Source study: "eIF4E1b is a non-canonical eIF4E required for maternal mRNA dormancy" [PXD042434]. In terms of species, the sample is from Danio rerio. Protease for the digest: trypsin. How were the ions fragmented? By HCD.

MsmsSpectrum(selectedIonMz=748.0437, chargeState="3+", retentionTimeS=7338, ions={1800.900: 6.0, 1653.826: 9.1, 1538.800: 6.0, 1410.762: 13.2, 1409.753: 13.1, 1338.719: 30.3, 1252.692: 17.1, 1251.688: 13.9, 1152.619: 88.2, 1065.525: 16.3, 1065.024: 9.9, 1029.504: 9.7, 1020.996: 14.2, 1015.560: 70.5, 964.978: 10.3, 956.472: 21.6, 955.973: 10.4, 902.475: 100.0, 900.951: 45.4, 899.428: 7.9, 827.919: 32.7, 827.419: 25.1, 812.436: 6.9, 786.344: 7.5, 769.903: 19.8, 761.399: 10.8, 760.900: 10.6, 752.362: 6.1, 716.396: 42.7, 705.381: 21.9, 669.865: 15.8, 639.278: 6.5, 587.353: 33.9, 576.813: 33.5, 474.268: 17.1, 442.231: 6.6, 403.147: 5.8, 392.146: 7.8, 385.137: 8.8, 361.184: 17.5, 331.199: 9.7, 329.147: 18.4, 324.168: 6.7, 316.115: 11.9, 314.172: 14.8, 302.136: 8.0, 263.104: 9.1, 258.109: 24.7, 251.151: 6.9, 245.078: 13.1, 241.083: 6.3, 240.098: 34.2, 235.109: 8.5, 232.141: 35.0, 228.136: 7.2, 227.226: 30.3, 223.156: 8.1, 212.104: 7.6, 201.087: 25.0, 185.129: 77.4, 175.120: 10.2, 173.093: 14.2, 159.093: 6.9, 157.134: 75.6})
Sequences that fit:
* LAEQFDEASVHLWELLEGR, 99%
Mods: none; Chemical formula: C101H152N26O32; Mass error: +1.2 ppm; Backbone bonds with an ion: 18 of 18; From protein: Caprin-1a isoform X1 (caprin1a, A0ACD6B5T4); Protein's organism: Danio rerio; Precursor neutral mass: 2241.109 Da
Labelled peaks:
157.134  a2
159.093  immonium W
173.093  internal-AE-28
175.120  y1
185.129  b2
201.087  internal-AE
223.156  internal-HL-28
232.141  y2
235.109  internal-FD-28
240.098  internal-EQ-18
245.078  internal-DE
251.151  internal-HL
258.109  internal-EQ
263.104  internal-FD
314.172  b3
316.115  internal-DEA
324.168  internal-SVH
329.147  internal-AEQ
361.184  y3
392.146  internal-FDE
403.147  internal-DEAS
442.231  b4
474.268  y4
576.813  y9(2+)
587.353  y5
669.865  y11(2+)
705.381  y12(2+)
716.396  y6
760.900  y13-18(2+)
761.399  y13-18(2+) M+1
769.903  y13(2+)
827.419  y14(2+)
827.919  y14(2+) M+1
900.951  y15(2+)
902.475  y7
955.973  y16-18(2+)
956.472  y16-17(2+)
964.978  y16(2+)
1015.560  y8
1020.996  y17-17(2+)
1029.504  y17(2+)
1065.024  y18(2+)
1065.525  y18(2+) M+1
1152.619  y9
1251.688  y10
1252.692  y10 M+1
1338.719  y11
1409.753  y12
1410.762  y12 M+1
1538.800  y13
1653.826  y14
1800.900  y15